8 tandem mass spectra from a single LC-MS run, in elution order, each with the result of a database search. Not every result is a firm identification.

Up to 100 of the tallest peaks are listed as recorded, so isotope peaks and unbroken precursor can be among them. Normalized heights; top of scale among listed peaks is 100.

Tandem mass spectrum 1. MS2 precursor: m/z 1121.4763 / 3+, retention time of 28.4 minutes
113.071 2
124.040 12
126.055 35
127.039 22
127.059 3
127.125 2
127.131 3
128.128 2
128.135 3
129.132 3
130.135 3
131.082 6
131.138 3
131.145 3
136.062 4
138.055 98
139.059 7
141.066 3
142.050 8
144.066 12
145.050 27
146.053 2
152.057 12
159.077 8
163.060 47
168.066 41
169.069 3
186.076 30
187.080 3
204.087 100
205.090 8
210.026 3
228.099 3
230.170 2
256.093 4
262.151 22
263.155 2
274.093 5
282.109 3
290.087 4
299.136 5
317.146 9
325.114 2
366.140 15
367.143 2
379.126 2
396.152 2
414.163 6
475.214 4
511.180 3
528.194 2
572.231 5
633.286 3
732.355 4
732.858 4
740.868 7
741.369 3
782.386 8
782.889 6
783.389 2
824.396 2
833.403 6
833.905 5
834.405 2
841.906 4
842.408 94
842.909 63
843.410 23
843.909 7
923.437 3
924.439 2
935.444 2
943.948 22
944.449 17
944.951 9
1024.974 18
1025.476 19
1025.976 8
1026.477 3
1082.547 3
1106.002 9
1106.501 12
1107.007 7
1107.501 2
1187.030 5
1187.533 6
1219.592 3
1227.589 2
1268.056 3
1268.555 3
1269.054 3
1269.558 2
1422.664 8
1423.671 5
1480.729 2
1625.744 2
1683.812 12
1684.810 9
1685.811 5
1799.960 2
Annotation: 262.15 is y2 +SR, 833.40 is b5, 1219.59 is b9, 138.06 is HexNAc fragment, 144.07 is HexNAc fragment, 168.07 is HexNAc-2H2O, 186.08 is HexNAc-H2O, 204.09 is HexNAc, 274.09 is NeuAc-H2O, 366.14 is HexHexNAc, 528.19 is Hex2HexNAc, 740.87 is Y0^2, 842.41 is Y1^2, 943.95 is Y2^2, 1024.97 is Y3^2, 1106.00 is Y4^2, 1187.03 is Y5^2, 1480.73 is Y0, 1683.81 is Y1, 131.08 is internal-SA-28, 141.07 is internal-SA-18, 159.08 is internal-SA, 230.17 is cleaved tag, 127.13 is reporter ion, 127.13 is reporter ion, 128.13 is reporter ion, 128.14 is reporter ion, 129.13 is reporter ion, 130.14 is reporter ion, 131.14 is reporter ion, 131.15 is reporter ion, 139.06 is HexNAc fragment M+1, 169.07 is HexNAc-2H2O M+1, 187.08 is HexNAc-H2O M+1, 205.09 is HexNAc M+1, 263.16 is y2 M+1, 367.14 is HexHexNAc M+1, 741.37 is Y0^2 M+1, 834.41 is b5 M+1, 842.91 is Y1^2 M+1, 843.41 is Y1^2 M+2, 843.91 is Y1^2 M+3, 944.45 is Y2^2 M+1, 944.95 is Y2^2 M+2, 1025.48 is Y3^2 M+1, 1025.98 is Y3^2 M+2, 1026.48 is Y3^2 M+3, 1106.50 is Y4^2 M+1, 1107.01 is Y4^2 M+2, 1107.50 is Y4^2 M+3, 1187.53 is Y5^2 M+1, 1684.81 is Y1 M+1, 1685.81 is Y1 M+2
Rank 1: (+229.16)-SC(+57.02)INESAIDSR carrying about 1882 Da of N-glycan of unsettled composition (0.90)
Observed mass: 3361.407 Da

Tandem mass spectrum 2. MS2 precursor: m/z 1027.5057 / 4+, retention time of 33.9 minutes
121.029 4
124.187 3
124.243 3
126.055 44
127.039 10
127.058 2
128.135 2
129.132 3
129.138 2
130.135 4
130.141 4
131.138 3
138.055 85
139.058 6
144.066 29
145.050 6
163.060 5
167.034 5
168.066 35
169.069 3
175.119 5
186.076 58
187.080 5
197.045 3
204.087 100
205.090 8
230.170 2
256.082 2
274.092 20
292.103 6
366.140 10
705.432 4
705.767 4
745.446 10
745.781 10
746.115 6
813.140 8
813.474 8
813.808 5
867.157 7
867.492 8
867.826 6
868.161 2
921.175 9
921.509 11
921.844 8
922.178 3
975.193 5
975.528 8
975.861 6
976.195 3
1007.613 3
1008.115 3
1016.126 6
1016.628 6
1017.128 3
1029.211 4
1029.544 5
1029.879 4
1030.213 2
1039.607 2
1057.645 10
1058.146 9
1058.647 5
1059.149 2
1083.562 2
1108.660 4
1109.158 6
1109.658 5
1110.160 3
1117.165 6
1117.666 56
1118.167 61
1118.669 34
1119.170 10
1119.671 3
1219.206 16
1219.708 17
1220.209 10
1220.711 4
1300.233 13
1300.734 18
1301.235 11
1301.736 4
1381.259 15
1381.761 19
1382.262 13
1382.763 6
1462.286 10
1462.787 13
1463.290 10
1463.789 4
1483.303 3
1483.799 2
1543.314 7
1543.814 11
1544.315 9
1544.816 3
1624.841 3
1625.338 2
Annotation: 175.12 is y1 +R, 138.06 is HexNAc fragment, 144.07 is HexNAc fragment, 168.07 is HexNAc-2H2O, 186.08 is HexNAc-H2O, 204.09 is HexNAc, 274.09 is NeuAc-H2O, 292.10 is NeuAc, 366.14 is HexHexNAc, 745.45 is Y1^3, 813.14 is Y2^3, 867.16 is Y3^3, 921.18 is Y4^3, 975.19 is Y5^3, 1016.13 is Y0^2, 1117.67 is Y1^2, 1219.21 is Y2^2, 1300.23 is Y3^2, 1381.26 is Y4^2, 1462.29 is Y5^2, 230.17 is cleaved tag, 128.14 is reporter ion, 129.13 is reporter ion, 129.14 is reporter ion, 130.14 is reporter ion, 130.14 is reporter ion, 131.14 is reporter ion, 139.06 is HexNAc fragment M+1, 169.07 is HexNAc-2H2O M+1, 187.08 is HexNAc-H2O M+1, 205.09 is HexNAc M+1, 745.78 is Y1^3 M+1, 746.12 is Y1^3 M+2, 813.47 is Y2^3 M+1, 813.81 is Y2^3 M+2, 867.49 is Y3^3 M+1, 867.83 is Y3^3 M+2, 868.16 is Y3^3 M+3, 921.51 is Y4^3 M+1, 921.84 is Y4^3 M+2, 922.18 is Y4^3 M+3, 975.53 is Y5^3 M+1, 975.86 is Y5^3 M+2, 976.20 is Y5^3 M+3, 1016.63 is Y0^2 M+1, 1017.13 is Y0^2 M+2, 1118.17 is Y1^2 M+1, 1118.67 is Y1^2 M+2, 1119.17 is Y1^2 M+3, 1219.71 is Y2^2 M+1, 1220.21 is Y2^2 M+2, 1220.71 is Y2^2 M+3, 1300.73 is Y3^2 M+1, 1301.24 is Y3^2 M+2, 1301.74 is Y3^2 M+3, 1381.76 is Y4^2 M+1, 1382.26 is Y4^2 M+2, 1382.76 is Y4^2 M+3, 1462.79 is Y5^2 M+1, 1463.29 is Y5^2 M+2, 1463.79 is Y5^2 M+3
Rank 1: (+229.16)-K(+229.16)LN(+2075.73)YTLK(+229.16)GNHR (0.90)
From protein: Aminopeptidase N (Anpep, P97449)
Observed mass: 4105.994 Da
Order taken from the database: K1-H10

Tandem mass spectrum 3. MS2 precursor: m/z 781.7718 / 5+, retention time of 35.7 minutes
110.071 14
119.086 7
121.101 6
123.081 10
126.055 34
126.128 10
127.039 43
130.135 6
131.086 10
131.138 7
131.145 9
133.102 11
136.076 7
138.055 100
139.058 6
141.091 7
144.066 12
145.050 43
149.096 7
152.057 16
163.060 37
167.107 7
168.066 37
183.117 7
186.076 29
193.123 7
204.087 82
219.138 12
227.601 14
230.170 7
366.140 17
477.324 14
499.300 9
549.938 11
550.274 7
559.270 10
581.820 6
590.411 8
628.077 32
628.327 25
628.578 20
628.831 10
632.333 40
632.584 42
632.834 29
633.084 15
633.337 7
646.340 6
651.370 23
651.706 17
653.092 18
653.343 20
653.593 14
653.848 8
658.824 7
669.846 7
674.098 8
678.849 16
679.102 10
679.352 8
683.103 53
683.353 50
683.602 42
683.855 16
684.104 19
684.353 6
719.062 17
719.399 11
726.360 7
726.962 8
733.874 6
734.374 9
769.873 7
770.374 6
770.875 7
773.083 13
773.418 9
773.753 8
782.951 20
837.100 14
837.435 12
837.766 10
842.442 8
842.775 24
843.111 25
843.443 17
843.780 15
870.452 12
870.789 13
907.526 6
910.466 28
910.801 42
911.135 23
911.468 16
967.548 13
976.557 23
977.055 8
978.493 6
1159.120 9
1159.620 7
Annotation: 477.32 is y2 +TK(+229.16), 590.41 is y3 +L, 581.82 is b6^2, 646.34 is b7^2 +E, 726.36 is b8^2 +C(+57.02), 769.87 is b9^2 +S, 559.27 is b10^3 +H, 138.06 is HexNAc fragment, 144.07 is HexNAc fragment, 168.07 is HexNAc-2H2O, 186.08 is HexNAc-H2O, 204.09 is HexNAc, 366.14 is HexHexNAc, 632.33 is Y0^4, 683.10 is Y1^4, 733.87 is Y2^4, 842.78 is Y0^3, 910.47 is Y1^3, 110.07 is immonium H, 230.17 is cleaved tag, 126.13 is reporter ion, 130.14 is reporter ion, 131.14 is reporter ion, 131.15 is reporter ion, 139.06 is HexNAc fragment M+1, 632.58 is Y0^4 M+1, 632.83 is Y0^4 M+2, 633.08 is Y0^4 M+3, 683.35 is Y1^4 M+1, 683.60 is Y1^4 M+2, 683.86 is Y1^4 M+3, 770.37 is b9^2 M+1, 770.88 is b9^2 M+2, 843.11 is Y0^3 M+1, 843.44 is Y0^3 M+2, 843.78 is Y0^3 M+3, 910.80 is Y1^3 M+1, 911.14 is Y1^3 M+2, 911.47 is Y1^3 M+3
Rank 1: (+229.16)-K(+229.16)DTC(+57.02)AQEC(+57.02)SHFNLTK(+229.16) with an N-glycan of about 1379 Da, composition not settled (0.90)
Observed mass: 3903.823 Da

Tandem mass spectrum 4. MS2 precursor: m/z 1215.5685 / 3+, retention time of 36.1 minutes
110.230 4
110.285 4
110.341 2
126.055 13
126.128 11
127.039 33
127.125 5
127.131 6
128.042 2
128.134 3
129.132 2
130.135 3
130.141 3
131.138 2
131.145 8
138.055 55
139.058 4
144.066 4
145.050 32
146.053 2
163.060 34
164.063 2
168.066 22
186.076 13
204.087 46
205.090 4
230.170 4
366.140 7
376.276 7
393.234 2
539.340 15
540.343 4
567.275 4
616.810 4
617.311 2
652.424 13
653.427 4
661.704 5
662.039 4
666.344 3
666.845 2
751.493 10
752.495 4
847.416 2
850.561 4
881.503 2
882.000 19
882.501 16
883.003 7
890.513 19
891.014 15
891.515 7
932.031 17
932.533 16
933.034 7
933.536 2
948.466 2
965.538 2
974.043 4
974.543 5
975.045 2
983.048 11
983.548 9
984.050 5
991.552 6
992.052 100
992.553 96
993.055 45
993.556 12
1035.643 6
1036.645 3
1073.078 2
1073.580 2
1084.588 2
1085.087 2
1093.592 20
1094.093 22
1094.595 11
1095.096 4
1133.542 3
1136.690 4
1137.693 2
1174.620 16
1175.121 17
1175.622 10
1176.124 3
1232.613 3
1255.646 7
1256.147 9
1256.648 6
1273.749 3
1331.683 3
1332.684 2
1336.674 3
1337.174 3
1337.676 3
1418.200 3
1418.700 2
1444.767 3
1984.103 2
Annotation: 376.28 is y1 +K(+229.16), 539.34 is y2 +Y, 652.42 is y3 +I, 751.49 is y4 +V, 850.56 is y5 +V, 1035.64 is y7 +GQ, 1136.69 is y8 +T, 1273.75 is y9 +H, 393.23 is b1 +(+229.16)-Y, 138.06 is HexNAc fragment, 144.07 is HexNAc fragment, 168.07 is HexNAc-2H2O, 186.08 is HexNAc-H2O, 204.09 is HexNAc, 366.14 is HexHexNAc, 661.70 is Y1^3, 890.51 is Y0^2, 992.05 is Y1^2, 1093.59 is Y2^2, 1174.62 is Y3^2, 1255.65 is Y4^2, 1336.67 is Y5^2, 230.17 is cleaved tag, 126.13 is reporter ion, 127.13 is reporter ion, 127.13 is reporter ion, 128.13 is reporter ion, 129.13 is reporter ion, 130.14 is reporter ion, 130.14 is reporter ion, 131.14 is reporter ion, 131.15 is reporter ion, 139.06 is HexNAc fragment M+1, 205.09 is HexNAc M+1, 540.34 is y2 M+1, 653.43 is y3 M+1, 662.04 is Y1^3 M+1, 752.50 is y4 M+1, 891.01 is Y0^2 M+1, 891.52 is Y0^2 M+2, 992.55 is Y1^2 M+1, 993.06 is Y1^2 M+2, 993.56 is Y1^2 M+3, 1036.65 is y7 M+1, 1094.09 is Y2^2 M+1, 1094.60 is Y2^2 M+2, 1095.10 is Y2^2 M+3, 1137.69 is y8 M+1, 1175.12 is Y3^2 M+1, 1175.62 is Y3^2 M+2, 1176.12 is Y3^2 M+3, 1256.15 is Y4^2 M+1, 1256.65 is Y4^2 M+2, 1337.17 is Y5^2 M+1, 1337.68 is Y5^2 M+2
Rank 1: (+229.16)-YNHTGQVVIYK(+229.16), glycosylated (about 1865 Da of glycan, composition uncertain) (0.90)
Observed mass: 3643.684 Da

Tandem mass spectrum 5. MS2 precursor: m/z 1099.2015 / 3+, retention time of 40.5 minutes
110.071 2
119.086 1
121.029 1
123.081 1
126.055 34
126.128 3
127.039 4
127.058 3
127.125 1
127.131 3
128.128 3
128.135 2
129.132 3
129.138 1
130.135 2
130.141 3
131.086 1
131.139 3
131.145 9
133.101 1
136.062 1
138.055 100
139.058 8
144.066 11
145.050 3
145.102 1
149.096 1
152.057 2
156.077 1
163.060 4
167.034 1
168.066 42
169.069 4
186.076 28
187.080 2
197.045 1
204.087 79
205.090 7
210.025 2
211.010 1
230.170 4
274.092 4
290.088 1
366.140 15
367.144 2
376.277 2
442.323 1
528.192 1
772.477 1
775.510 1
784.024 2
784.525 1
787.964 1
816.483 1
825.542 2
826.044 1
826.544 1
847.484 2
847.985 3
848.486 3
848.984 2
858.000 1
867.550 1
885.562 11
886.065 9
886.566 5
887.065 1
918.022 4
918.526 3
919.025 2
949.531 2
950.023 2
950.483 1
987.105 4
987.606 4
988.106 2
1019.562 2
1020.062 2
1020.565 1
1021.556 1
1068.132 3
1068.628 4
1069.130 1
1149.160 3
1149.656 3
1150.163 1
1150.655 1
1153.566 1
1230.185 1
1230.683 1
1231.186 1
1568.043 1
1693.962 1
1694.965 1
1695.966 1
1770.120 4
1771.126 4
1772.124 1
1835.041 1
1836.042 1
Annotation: 376.28 is y1 +K(+229.16), 772.48 is b5, 885.56 is b6 +I, 867.55 is b6-18, 138.06 is HexNAc fragment, 144.07 is HexNAc fragment, 168.07 is HexNAc-2H2O, 186.08 is HexNAc-H2O, 204.09 is HexNAc, 366.14 is HexHexNAc, 528.19 is Hex2HexNAc, 918.02 is Y1^2, 1019.56 is Y2^2, 1835.04 is Y1, 230.17 is cleaved tag, 126.13 is reporter ion, 127.13 is reporter ion, 127.13 is reporter ion, 128.13 is reporter ion, 128.14 is reporter ion, 129.13 is reporter ion, 129.14 is reporter ion, 130.14 is reporter ion, 130.14 is reporter ion, 131.14 is reporter ion, 131.15 is reporter ion, 139.06 is HexNAc fragment M+1, 169.07 is HexNAc-2H2O M+1, 187.08 is HexNAc-H2O M+1, 205.09 is HexNAc M+1, 367.14 is HexHexNAc M+1, 886.57 is b6 M+1, 918.53 is Y1^2 M+1, 919.03 is Y1^2 M+2, 1020.06 is Y2^2 M+1, 1020.57 is Y2^2 M+2, 1836.04 is Y1 M+1
Rank 1: (+229.16)-LVTQTIPC(+57.02)NK(+229.16), glycosylated (about 1664 Da of glycan, composition uncertain) (0.90)
Observed mass: 3294.583 Da

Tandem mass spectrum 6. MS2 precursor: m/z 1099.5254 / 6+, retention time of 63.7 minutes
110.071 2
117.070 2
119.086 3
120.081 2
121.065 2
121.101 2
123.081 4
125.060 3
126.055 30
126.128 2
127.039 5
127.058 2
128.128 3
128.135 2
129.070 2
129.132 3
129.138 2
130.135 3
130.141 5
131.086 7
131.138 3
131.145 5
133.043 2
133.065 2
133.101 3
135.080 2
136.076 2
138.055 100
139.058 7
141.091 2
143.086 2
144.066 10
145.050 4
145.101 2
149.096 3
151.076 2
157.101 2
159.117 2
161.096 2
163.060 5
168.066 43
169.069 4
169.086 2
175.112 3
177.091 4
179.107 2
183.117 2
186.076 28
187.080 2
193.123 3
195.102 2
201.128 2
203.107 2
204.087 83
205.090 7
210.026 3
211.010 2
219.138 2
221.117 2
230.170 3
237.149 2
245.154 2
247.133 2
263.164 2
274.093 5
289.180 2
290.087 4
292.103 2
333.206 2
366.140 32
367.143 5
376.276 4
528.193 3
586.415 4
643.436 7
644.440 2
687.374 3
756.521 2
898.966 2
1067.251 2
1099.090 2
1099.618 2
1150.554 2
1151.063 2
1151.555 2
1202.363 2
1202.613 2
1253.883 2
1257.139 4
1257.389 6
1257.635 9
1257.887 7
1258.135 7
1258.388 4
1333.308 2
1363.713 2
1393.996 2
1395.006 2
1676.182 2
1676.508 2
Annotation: none made
Rank 1: not identified
Observed mass: 6591.109 Da

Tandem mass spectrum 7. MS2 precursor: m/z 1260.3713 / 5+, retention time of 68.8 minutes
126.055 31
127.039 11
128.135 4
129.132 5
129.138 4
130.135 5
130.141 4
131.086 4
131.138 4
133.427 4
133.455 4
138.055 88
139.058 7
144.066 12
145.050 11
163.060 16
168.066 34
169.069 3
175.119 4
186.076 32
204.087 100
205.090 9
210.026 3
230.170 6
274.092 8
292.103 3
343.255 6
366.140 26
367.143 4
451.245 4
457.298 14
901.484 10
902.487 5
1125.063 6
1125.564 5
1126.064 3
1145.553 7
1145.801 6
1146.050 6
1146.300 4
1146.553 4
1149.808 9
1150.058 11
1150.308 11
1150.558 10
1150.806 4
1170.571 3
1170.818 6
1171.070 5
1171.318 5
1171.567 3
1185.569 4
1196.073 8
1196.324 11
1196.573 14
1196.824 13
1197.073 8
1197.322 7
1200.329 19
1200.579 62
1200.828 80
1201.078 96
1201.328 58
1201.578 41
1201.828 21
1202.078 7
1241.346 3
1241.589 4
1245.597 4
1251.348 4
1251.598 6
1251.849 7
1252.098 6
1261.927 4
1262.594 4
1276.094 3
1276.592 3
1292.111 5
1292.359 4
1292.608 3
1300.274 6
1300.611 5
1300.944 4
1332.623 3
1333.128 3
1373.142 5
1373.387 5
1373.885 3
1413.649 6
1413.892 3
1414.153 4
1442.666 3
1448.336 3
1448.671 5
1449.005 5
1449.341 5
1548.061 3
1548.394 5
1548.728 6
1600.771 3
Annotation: 175.12 is y1 +R, 451.25 is y7^2, 343.26 is b1 +(+229.16)-L, 457.30 is b2 +N, 1245.60 is b9, 1125.06 is b16^2, 138.06 is HexNAc fragment, 144.07 is HexNAc fragment, 168.07 is HexNAc-2H2O, 186.08 is HexNAc-H2O, 204.09 is HexNAc, 366.14 is HexHexNAc, 1200.33 is Y1^4, 230.17 is cleaved tag, 128.14 is reporter ion, 129.13 is reporter ion, 129.14 is reporter ion, 130.14 is reporter ion, 130.14 is reporter ion, 131.14 is reporter ion, 139.06 is HexNAc fragment M+1, 169.07 is HexNAc-2H2O M+1, 205.09 is HexNAc M+1, 367.14 is HexHexNAc M+1, 1125.56 is b16^2 M+1, 1126.06 is b16^2 M+2, 1200.58 is Y1^4 M+1, 1200.83 is Y1^4 M+2, 1201.08 is Y1^4 M+3
Rank 1: (+229.16)-LNPPSYDNDMELK(+229.16)ASDMNSSALISMMHQDVPWGMRR, glycosylated (about 1703 Da of glycan, composition uncertain) (0.90)
Observed mass: 6296.820 Da

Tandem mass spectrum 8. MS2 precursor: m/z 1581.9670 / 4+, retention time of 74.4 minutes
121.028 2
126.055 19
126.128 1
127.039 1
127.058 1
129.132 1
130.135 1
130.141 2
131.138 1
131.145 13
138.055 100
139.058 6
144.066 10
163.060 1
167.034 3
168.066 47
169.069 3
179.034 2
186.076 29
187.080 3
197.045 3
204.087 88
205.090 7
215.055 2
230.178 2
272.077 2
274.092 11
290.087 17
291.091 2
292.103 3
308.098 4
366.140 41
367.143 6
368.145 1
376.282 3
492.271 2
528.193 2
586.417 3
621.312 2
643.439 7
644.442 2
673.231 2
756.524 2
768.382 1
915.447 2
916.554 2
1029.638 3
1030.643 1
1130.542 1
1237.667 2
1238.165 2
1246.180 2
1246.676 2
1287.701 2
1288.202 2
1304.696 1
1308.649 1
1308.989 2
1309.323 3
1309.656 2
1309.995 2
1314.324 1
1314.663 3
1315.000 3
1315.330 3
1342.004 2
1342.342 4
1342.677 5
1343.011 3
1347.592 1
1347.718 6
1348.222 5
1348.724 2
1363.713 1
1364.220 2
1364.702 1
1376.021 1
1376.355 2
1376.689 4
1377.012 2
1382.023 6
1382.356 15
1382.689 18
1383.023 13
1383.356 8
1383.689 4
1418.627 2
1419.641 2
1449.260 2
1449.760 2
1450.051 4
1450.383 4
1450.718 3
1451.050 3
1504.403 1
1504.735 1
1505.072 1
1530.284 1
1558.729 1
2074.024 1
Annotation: 376.28 is y1 +K(+229.16), 586.42 is y3 +PL, 643.44 is y4 +G, 756.52 is y5 +I, 916.55 is y6 +C(+57.02), 1029.64 is y7 +L, 1304.70 is y9 +C(+57.02)D, 492.27 is b2 +(+229.16)-FD, 621.31 is b3 +E, 768.38 is b4 +F, 915.45 is b5 +F, 1130.54 is b7 +SQ, 1347.59 is b9 +GC(+57.02), 1418.63 is b10 +A, 138.06 is HexNAc fragment, 144.07 is HexNAc fragment, 168.07 is HexNAc-2H2O, 186.08 is HexNAc-H2O, 204.09 is HexNAc, 274.09 is NeuAc-H2O, 292.10 is NeuAc, 366.14 is HexHexNAc, 528.19 is Hex2HexNAc, 1314.32 is Y0^3, 1382.02 is Y1^3, 126.13 is reporter ion, 129.13 is reporter ion, 130.14 is reporter ion, 130.14 is reporter ion, 131.14 is reporter ion, 131.15 is reporter ion, 139.06 is HexNAc fragment M+1, 169.07 is HexNAc-2H2O M+1, 187.08 is HexNAc-H2O M+1, 205.09 is HexNAc M+1, 367.14 is HexHexNAc M+1, 368.15 is HexHexNAc M+2, 644.44 is y4 M+1, 1030.64 is y7 M+1, 1314.66 is Y0^3 M+1, 1315.00 is Y0^3 M+2, 1315.33 is Y0^3 M+3, 1382.36 is Y1^3 M+1, 1382.69 is Y1^3 M+2, 1383.02 is Y1^3 M+3, 1419.64 is b10 M+1
Rank 1: (+229.16)-FDEFFSQGC(+57.02)APGYEK(+229.16)NSTLC(+57.02)DLC(+57.02)IGPLK(+229.16), glycosylated (about 2384 Da of glycan, composition uncertain) (0.90)
Observed mass: 6323.839 Da

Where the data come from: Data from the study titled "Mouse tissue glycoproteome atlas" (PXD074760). The specimen is from Mus musculus. Conditions of this sample: strain: C57BL/6N; material: small intestine; extract: glycopeptide enriched (ZIC-HILIC); sex: 5 male and 5 female mice plus pooled reference in one TMT set. Digestion: trypsin. Spectra were recorded on Orbitrap Exploris 240 using HCD fragmentation.